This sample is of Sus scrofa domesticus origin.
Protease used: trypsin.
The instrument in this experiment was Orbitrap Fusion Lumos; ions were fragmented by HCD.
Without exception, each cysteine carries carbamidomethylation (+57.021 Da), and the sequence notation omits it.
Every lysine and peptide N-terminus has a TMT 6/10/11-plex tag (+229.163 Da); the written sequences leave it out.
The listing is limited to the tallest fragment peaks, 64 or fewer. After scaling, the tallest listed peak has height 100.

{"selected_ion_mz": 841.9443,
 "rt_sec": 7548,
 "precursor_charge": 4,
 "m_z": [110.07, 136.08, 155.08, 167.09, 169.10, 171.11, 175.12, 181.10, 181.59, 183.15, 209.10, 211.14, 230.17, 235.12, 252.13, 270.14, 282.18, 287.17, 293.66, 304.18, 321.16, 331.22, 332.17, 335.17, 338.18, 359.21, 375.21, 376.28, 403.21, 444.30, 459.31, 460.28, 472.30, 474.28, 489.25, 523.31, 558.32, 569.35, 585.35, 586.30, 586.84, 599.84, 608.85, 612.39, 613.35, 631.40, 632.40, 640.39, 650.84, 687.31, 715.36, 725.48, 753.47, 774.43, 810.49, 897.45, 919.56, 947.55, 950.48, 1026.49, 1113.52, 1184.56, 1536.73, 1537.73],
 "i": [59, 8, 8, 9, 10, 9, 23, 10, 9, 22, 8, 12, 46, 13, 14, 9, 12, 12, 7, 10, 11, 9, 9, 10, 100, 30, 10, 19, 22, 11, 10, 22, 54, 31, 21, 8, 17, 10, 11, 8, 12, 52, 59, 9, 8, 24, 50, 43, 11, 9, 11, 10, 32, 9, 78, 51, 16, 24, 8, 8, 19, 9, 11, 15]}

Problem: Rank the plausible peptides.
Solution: ELPALGHPATPPHAPLPGPTASEPLAYDYR
ID confidence: 0.99
Other contenders: none in contention

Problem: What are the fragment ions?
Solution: 338.18 (y2), 810.49 (b6), 110.07 (imm(H)), 608.85 (b10²⁺), 472.30 (b2), 599.84 (b10-H2O²⁺), 897.45 (y7), 230.17 (cleaved tag), 640.39 (b4), 753.47 (b5), 474.28 (b7²⁺), 359.21 (b1), 947.55 (b7), 175.12 (y1), 403.21 (int(PPHA)), 183.15 (int(LP-CO)), 1113.52 (y9), 558.32 (b9²⁺), 919.56 (a7), 1537.73 (y14 isotope), 252.13 (int(PGP)), 235.12 (int(HP)), 282.18 (int(LPA)), 211.14 (int(LP)), 444.30 (a2), 1536.73 (y14), 321.16 (y2-NH3), 169.10 (int(PA)), 569.35 (b3), 725.48 (a5), 1184.56 (y10), 612.39 (a4), 171.11 (int(LG)), 774.43 (b13²⁺), 331.22 (a1), 270.14 (int(PAT)), 332.17 (int(PPH)), 687.31 (y5), 209.10 (int(HA)), 155.08 (int(PG)), 613.35 (int(PPHAPL)), 136.08 (imm(Y)), 1026.49 (y8)

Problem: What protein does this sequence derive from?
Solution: Rho GTPase-activating protein 27 (ARHGAP27, A0A8D1CCU0), residues 66 to 95 (other genes whose proteins hold it: 3).

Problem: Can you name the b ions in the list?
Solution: b1, b2, b3, b4, b5, b6, b7, b9, b10 and b13.